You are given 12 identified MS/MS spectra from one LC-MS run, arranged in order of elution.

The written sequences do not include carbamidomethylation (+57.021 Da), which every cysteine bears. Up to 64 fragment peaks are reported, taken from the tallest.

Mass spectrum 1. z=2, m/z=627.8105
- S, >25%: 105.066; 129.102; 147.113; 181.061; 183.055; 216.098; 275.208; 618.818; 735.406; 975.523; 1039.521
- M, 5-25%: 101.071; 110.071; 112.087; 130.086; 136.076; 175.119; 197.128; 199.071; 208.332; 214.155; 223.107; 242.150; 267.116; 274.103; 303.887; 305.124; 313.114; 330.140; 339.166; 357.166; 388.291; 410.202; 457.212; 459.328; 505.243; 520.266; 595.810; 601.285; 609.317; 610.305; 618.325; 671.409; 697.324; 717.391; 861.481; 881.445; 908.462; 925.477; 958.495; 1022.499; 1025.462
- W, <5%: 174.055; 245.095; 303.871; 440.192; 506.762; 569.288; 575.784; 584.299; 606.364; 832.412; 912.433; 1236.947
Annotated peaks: 101.071 [immonium Q], 129.102 [y1-H2O], 130.086 [y1-NH3], 147.113 [y1], 199.071 [b2-NH3], 216.098 [b2], 275.208 [y2], 313.114 [b3-NH3], 330.140 [b3], 388.291 [y3], 459.328 [y4], 520.266 [y8^2], 575.784 [y9-NH3^2], 584.299 [y9^2], 595.810 [parent-CH4SO^2], 606.364 [y5], 671.409 [y6-CH4SO], 717.391 [y6-H2O], 735.406 [y6], 861.481 [y7-CH4SO], 908.462 [y7-NH3], 925.477 [y7], 975.523 [y8-CH4SO], 1022.499 [y8-NH3], 1039.521 [y8]
Shortlist:
- SQNW(+3.99)EM(+15.99)AIKK	high, 90%

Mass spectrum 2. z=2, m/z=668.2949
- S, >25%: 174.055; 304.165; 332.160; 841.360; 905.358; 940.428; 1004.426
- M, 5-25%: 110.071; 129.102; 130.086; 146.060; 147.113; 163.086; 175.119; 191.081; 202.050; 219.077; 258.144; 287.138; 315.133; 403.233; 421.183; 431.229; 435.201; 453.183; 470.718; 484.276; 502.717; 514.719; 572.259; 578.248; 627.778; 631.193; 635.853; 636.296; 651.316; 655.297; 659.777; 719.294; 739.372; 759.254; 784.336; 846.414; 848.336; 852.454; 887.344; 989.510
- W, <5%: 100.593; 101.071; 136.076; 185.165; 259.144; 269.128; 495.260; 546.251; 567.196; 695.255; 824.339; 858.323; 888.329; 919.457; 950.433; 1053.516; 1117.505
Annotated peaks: 101.071 [immonium Q], 110.071 [immonium H], 129.102 [y1-H2O], 130.086 [y1-NH3], 147.113 [y1], 191.081 [a1], 258.144 [y2-NH3], 304.165 [a2], 332.160 [b2], 403.233 [a3], 421.183 [y7-CH4SO^2], 431.229 [b3], 435.201 [y3], 453.183 [y7^2], 470.718 [y8-CH4SO^2], 502.717 [y8^2], 572.259 [y4], 636.296 [parent-CH4SO^2], 655.297 [y5-CH4SO], 659.777 [parent-NH3^2], 719.294 [y5], 784.336 [y6-CH4SO], 841.360 [y7-CH4SO], 848.336 [y6], 887.344 [y7-H2O], 888.329 [y7-NH3], 905.358 [y7], 940.428 [y8-CH4SO], 1004.426 [y8], 1053.516 [y9-CH4SO], 1117.505 [y9]
Shortlist:
- W(+31.99)LVGEM(+15.99)HCQK	high, 90%

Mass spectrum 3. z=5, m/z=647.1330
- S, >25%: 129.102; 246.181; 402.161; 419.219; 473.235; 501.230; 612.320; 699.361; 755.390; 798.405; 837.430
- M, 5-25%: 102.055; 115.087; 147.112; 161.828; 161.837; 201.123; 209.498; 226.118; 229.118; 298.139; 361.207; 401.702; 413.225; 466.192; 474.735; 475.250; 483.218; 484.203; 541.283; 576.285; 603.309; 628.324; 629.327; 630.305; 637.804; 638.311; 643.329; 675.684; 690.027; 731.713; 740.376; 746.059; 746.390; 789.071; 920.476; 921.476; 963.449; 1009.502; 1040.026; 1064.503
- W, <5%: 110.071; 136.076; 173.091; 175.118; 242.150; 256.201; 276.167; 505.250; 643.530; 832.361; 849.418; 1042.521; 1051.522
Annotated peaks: 102.055 [immonium E], 110.071 [immonium H], 175.118 [y1], 226.118 [int(PQ)], 276.167 [y2], 298.139 [int(PAE)], 413.225 [y3], 419.219 [y7^2], 474.735 [y8-H2O^2], 541.283 [y4], 603.309 [y11^2], 612.320 [y5], 628.324 [b19^3], 629.327 [y31^5], 630.305 [y12-NH3^2], 643.329 [parent-NH3^5], 643.530 [parent-NH3^5 13C], 675.684 [b21^3], 699.361 [b22^3], 731.713 [b23^3], 740.376 [y6], 755.390 [b24^3], 798.405 [b25^3], 837.430 [y7], 1040.026 [b22-NH3^2]
Shortlist:
- SERPRAPGPQAGPGPGVRDAAAPAEPQAQHTR at M+2	high, 90%

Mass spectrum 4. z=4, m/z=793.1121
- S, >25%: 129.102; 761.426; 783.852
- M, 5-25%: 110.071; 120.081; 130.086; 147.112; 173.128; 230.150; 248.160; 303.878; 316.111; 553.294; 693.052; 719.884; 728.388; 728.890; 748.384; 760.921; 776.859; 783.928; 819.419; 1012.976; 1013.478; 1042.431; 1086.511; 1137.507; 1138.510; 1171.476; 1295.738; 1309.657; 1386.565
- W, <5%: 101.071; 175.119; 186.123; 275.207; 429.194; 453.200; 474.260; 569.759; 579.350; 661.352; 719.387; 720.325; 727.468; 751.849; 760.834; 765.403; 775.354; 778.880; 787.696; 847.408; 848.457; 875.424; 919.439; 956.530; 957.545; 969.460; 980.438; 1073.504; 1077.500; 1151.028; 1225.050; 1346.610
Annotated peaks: 110.071 [immonium H], 120.081 [immonium F], 129.102 [y1-H2O], 130.086 [y1-NH3], 147.112 [y1], 230.150 [b2], 248.160 [y2], 474.260 [y9^2], 553.294 [y11^2], 661.352 [y6], 720.325 [b7], 748.384 [y7], 819.419 [y8], 875.424 [y17^2], 969.460 [y19^2], 1012.976 [y20^2], 1013.478 [y20^2 13C], 1077.500 [y21-H2O^2], 1086.511 [y21^2], 1151.028 [y22^2]
Shortlist:
- TKSCSGVM(+15.99)EFSTSGHAYTDTGKASGNLETK at M+2	high, 90%

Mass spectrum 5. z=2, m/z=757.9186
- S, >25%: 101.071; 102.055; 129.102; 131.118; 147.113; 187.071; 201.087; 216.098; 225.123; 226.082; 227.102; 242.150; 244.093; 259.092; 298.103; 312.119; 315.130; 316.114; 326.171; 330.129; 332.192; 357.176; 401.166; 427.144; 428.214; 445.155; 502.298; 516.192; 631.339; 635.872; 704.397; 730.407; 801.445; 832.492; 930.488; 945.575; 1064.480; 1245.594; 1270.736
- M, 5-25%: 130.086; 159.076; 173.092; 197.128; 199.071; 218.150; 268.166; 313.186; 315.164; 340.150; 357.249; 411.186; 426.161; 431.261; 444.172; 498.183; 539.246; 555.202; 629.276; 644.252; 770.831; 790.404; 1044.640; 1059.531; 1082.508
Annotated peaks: 102.055 [immonium E], 129.102 [y1-H2O], 130.086 [y1-NH3], 147.113 [y1], 216.098 [a2], 226.082 [b2-H2O], 244.093 [b2], 326.171 [int(PEV)], 357.249 [y3], 502.298 [int(IKPY)], 635.872 [y11^2], 704.397 [y6], 832.492 [y7], 945.575 [y8], 1044.640 [y9], 1270.736 [y11]
Shortlist:
- NEPEVIKPYSPLK at M+1	very high, 99%

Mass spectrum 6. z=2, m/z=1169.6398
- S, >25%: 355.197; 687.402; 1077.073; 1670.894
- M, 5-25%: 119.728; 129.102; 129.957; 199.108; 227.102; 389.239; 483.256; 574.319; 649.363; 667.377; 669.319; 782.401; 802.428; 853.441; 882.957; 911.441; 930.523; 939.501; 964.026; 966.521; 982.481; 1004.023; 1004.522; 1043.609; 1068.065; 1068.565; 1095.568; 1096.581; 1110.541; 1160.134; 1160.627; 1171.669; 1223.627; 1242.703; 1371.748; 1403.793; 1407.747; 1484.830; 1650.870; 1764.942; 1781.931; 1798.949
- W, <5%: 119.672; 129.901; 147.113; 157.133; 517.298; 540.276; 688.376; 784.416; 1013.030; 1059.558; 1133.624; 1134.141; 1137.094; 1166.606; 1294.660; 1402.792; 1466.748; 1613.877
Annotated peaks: 129.102 [y1-H2O], 147.113 [y1], 157.133 [a2], 199.108 [int(PE-CO)], 227.102 [int(PE)], 355.197 [int(PEK)], 389.239 [y3], 483.256 [int(PEKQ)], 517.298 [y4], 540.276 [int(PEKQG)], 574.319 [y5], 649.363 [b6-H2O], 667.377 [b6], 669.319 [int(PEKQGE)], 687.402 [y6], 784.416 [y7-H2O], 802.428 [y7], 853.441 [b8], 930.523 [y8], 964.026 [y17^2], 966.521 [b9], 1043.609 [y9], 1068.065 [y19-H2O^2], 1068.565 [y19-NH3^2], 1077.073 [y19^2], 1095.568 [b10], 1096.581 [b10 13C], 1133.624 [y20^2], 1160.134 [parent-H2O^2], 1160.627 [parent-NH3^2], 1166.606 [b11], 1171.669 [y10], 1242.703 [y11], 1294.660 [b12], 1371.748 [y12], 1407.747 [b13], 1484.830 [y13], 1613.877 [y14], 1650.870 [b15], 1670.894 [y15], 1781.931 [y16-NH3], 1798.949 [y16]
Shortlist:
- ALPEKQGEIEAQIKDLGQLEK at M+1	very high, 99%

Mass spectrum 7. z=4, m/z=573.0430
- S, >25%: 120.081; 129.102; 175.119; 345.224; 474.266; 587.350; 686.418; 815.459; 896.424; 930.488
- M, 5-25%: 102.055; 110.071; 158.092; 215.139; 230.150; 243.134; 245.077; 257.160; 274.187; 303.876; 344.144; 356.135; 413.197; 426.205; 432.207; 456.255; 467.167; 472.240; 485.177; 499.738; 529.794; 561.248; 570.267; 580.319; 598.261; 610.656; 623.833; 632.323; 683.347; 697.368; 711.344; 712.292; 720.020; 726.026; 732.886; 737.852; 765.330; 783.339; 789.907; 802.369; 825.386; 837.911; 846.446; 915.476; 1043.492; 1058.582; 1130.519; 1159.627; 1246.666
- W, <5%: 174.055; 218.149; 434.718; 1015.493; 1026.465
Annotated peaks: 102.055 [immonium E], 110.071 [immonium H], 120.081 [immonium F], 158.092 [y1-NH3], 175.119 [y1], 215.139 [a2], 230.150 [int(TK)], 243.134 [b2], 245.077 [int(DE)], 257.160 [y2-NH3], 274.187 [y2], 344.144 [int(DEV)], 345.224 [y3], 356.135 [int(W(+31.99)H)], 413.197 [b6^2], 432.207 [int(STKD)], 456.255 [y4-H2O], 467.167 [int(EW(+31.99)H-H2O)], 472.240 [int(KDEV)], 474.266 [y4], 485.177 [int(EW(+31.99)H)], 529.794 [y9^2], 570.267 [a4], 580.319 [y10^2], 587.350 [y5], 598.261 [b4], 623.833 [y11^2], 683.347 [a5], 686.418 [y6], 697.368 [y12^2], 711.344 [b5], 726.026 [y18^3], 732.886 [y13^2], 737.852 [b12^2], 789.907 [y14^2], 802.369 [b13^2], 815.459 [y7], 825.386 [b6], 846.446 [y15^2], 896.424 [b7], 930.488 [y8], 1015.493 [y17-NH3^2], 1026.465 [b8-NH3], 1043.492 [b8], 1058.582 [y9], 1130.519 [b9], 1159.627 [y10], 1246.666 [y11]
Shortlist:
- IEW(+31.99)HLNAFSTKDEVIEAVR	high, 85%

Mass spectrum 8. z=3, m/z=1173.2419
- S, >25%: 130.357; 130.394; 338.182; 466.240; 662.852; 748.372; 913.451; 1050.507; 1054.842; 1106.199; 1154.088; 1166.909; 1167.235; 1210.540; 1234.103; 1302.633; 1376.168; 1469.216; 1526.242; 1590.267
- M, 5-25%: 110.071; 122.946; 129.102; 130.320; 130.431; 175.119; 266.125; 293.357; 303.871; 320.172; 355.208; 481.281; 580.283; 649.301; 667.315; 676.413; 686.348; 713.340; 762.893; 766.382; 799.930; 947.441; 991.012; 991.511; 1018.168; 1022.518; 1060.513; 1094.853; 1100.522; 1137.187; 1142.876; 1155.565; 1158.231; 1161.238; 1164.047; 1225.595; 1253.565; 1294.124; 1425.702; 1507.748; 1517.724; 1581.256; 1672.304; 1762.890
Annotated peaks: 110.071 [immonium H], 175.119 [y1], 266.125 [int(HQ)], 320.172 [b3-H2O], 338.182 [b3], 466.240 [b4], 481.281 [y7^2], 580.283 [b5], 649.301 [b6-H2O], 662.852 [y10^2], 667.315 [b6], 676.413 [y5], 748.372 [b7-H2O], 762.893 [y12^2], 766.382 [b7], 913.451 [b8], 947.441 [b17^2], 991.012 [y17^2], 991.511 [y17^2 13C], 1022.518 [a9], 1050.507 [b9], 1060.513 [y27^3], 1106.199 [y28^3], 1154.088 [y20^2], 1166.909 [parent-H2O^3], 1167.235 [parent-NH3^3], 1210.540 [b10], 1225.595 [y21-NH3^2], 1234.103 [y21^2], 1294.124 [y22-NH3^2], 1302.633 [y22^2], 1376.168 [y23^2], 1425.702 [y24^2], 1469.216 [y25^2], 1507.748 [y12-NH3], 1517.724 [y26-NH3^2], 1526.242 [y26^2], 1581.256 [y27-H2O^2], 1590.267 [y27^2]
Shortlist:
- TVHQNSVFHCPTQSQAAVAESFEREQLLFR at M+1	very high, 99%

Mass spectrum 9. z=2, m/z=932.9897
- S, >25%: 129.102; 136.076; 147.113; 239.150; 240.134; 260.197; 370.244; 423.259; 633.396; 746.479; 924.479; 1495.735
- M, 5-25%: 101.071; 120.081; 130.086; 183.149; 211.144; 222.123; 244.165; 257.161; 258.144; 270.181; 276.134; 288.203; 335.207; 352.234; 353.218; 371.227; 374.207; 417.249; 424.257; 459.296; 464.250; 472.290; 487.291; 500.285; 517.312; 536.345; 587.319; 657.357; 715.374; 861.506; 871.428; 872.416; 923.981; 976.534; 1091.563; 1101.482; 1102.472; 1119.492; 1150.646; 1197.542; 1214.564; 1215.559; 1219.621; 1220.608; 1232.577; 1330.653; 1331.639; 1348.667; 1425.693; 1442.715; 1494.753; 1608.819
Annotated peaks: 101.071 [a1], 120.081 [immonium F], 129.102 [y1-H2O], 130.086 [y1-NH3], 136.076 [immonium Y], 147.113 [y1], 183.149 [int(IP-CO)], 211.144 [int(IP)], 239.150 [b2-H2O], 240.134 [b2-NH3], 257.161 [b2], 260.197 [y2], 276.134 [int(FQ)], 352.234 [b3-H2O], 353.218 [b3-NH3], 370.244 [b3], 374.207 [int(PLY)], 423.259 [y3], 487.291 [int(IPLY)], 500.285 [b4-NH3], 517.312 [b4], 536.345 [y4], 633.396 [y5], 746.479 [y6], 861.506 [y7], 871.428 [b7-H2O], 872.416 [b7-NH3], 923.981 [parent-H2O^2], 924.479 [parent-NH3^2], 976.534 [y8], 1091.563 [y9], 1101.482 [b9-H2O], 1102.472 [b9-NH3], 1119.492 [b9], 1214.564 [b10-H2O], 1215.559 [b10-NH3], 1220.608 [y10], 1232.577 [b10], 1330.653 [y11-H2O], 1331.639 [y11-NH3], 1348.667 [y11], 1425.693 [b12-NH3], 1442.715 [b12], 1495.735 [y12], 1608.819 [y13]
Shortlist:
- QKLFQEDN(+0.98)DIPLYLK	very high, 99%

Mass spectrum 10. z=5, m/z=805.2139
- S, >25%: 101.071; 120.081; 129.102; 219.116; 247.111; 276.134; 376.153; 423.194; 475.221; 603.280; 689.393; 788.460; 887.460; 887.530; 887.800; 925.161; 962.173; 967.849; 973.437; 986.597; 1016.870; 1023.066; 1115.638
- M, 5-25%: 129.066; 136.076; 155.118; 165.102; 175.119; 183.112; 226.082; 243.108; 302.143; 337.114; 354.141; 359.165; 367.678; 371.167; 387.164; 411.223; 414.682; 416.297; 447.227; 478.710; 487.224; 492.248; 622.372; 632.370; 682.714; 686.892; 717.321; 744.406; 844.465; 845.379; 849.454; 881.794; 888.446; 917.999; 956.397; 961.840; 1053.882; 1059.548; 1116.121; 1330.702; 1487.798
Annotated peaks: 101.071 [immonium Q], 120.081 [immonium F], 175.119 [y1], 183.112 [b2-CH4SO], 219.116 [a2], 243.108 [int(QN)], 247.111 [b2], 276.134 [int(QF)], 371.167 [int(QNQ)], 376.153 [b3], 411.223 [b4-CH4SO], 416.297 [y3], 447.227 [a4], 475.221 [b4], 603.280 [b5], 622.372 [y11^2], 632.370 [y5], 686.892 [y12^2], 689.393 [y6], 717.321 [b6], 744.406 [y13^2], 788.460 [y7], 844.465 [y15^2], 845.379 [b7], 849.454 [y23^3], 887.460 [y24^3], 887.530 [y8], 887.800 [y24^3 13C], 917.999 [y16^2], 925.161 [y25^3], 967.849 [y26^3], 973.437 [b8], 986.597 [y9], 1016.870 [y27^3], 1023.066 [y18^2], 1059.548 [y28^3], 1115.638 [y10], 1330.702 [y24^2], 1487.798 [y13]
Shortlist:
- M(+15.99)VEVQNQQFQINSNDGKPLFTVDEKEVVVGTDKLR at M+1	very high, 99%

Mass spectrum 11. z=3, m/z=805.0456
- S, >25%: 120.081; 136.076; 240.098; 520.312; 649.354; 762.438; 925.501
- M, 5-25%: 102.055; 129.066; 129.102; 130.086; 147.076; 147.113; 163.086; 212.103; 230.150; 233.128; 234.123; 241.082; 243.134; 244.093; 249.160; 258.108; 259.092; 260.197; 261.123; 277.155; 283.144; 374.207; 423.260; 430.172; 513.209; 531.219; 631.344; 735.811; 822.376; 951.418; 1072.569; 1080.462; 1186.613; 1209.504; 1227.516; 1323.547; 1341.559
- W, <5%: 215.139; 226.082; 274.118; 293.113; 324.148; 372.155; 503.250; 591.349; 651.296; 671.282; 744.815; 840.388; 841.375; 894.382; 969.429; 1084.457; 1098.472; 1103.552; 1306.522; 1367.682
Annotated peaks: 102.055 [a1], 120.081 [immonium F], 129.102 [y1-H2O], 130.086 [y1-NH3], 136.076 [immonium Y], 147.113 [y1], 215.139 [int(LE-CO)], 226.082 [int(EN-H2O)], 230.150 [int(TK)], 233.128 [int(PY-CO)], 240.098 [b2-H2O], 241.082 [b2-NH3], 243.134 [int(LE)], 244.093 [int(EN)], 249.160 [int(YL-CO)], 258.108 [b2], 259.092 [int(EE)], 260.197 [y2], 261.123 [int(PY)], 277.155 [int(YL)], 293.113 [int(YE)], 374.207 [int(PYL)], 423.260 [y3], 430.172 [b3-H2O], 503.250 [int(YLEP)], 520.312 [y4], 531.219 [b4-H2O], 631.344 [y5-H2O], 649.354 [y5], 671.282 [b10^2], 735.811 [b11-H2O^2], 744.815 [b11^2], 762.438 [y6], 822.376 [b6-H2O], 840.388 [b6], 925.501 [y7], 951.418 [b7-H2O], 969.429 [b7], 1072.569 [y8], 1080.462 [b8-H2O], 1098.472 [b8], 1186.613 [y9], 1209.504 [b9-H2O], 1227.516 [b9], 1323.547 [b10-H2O], 1341.559 [b10]
Shortlist:
- EQW(+3.99)TKYEEENFYLEPYLK	high, 90%

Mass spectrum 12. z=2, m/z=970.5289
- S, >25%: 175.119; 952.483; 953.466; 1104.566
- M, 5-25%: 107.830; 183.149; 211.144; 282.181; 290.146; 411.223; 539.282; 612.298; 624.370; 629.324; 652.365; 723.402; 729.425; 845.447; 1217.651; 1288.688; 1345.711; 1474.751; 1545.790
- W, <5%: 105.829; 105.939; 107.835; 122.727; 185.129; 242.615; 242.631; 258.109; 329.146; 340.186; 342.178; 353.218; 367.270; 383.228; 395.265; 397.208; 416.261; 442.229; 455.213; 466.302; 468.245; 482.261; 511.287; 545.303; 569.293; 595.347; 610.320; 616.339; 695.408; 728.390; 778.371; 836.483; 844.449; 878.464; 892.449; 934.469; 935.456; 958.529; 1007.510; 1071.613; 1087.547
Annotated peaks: 175.119 [y1], 183.149 [int(PL-CO)], 185.129 [b2], 211.144 [int(PL)], 258.109 [int(AEG)], 282.181 [b3], 329.146 [int(AEGA)], 353.218 [int(APLA)], 367.270 [a4], 395.265 [b4], 411.223 [int(PLAE)], 416.261 [y3], 442.229 [int(AELQ)], 466.302 [b5], 468.245 [int(PLAEG)], 539.282 [int(PLAEGA)], 545.303 [y4], 595.347 [b6], 616.339 [y5], 624.370 [a7], 652.365 [b7], 695.408 [a8], 723.402 [b8], 729.425 [y6], 836.483 [b9], 844.449 [y7], 878.464 [y16^2], 1007.510 [y8], 1087.547 [y9-NH3], 1104.566 [y9], 1217.651 [y10], 1288.688 [y11], 1345.711 [y12], 1474.751 [y13], 1545.790 [y14]
Shortlist:
- IAPLAEGALPYN(+0.98)LAELQR	very high, 99%

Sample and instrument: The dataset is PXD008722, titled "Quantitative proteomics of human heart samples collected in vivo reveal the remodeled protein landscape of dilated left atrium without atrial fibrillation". Organism(s): Homo sapiens. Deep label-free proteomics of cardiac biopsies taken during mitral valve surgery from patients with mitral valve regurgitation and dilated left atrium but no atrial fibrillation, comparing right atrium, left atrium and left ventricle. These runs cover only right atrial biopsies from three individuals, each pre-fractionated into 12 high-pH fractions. Sample details: material: right atrium biopsy; clinical group: mitral valve regurgitation; fraction: 12. Digestion was done with trypsin. Acquisition: HCD on Q Exactive.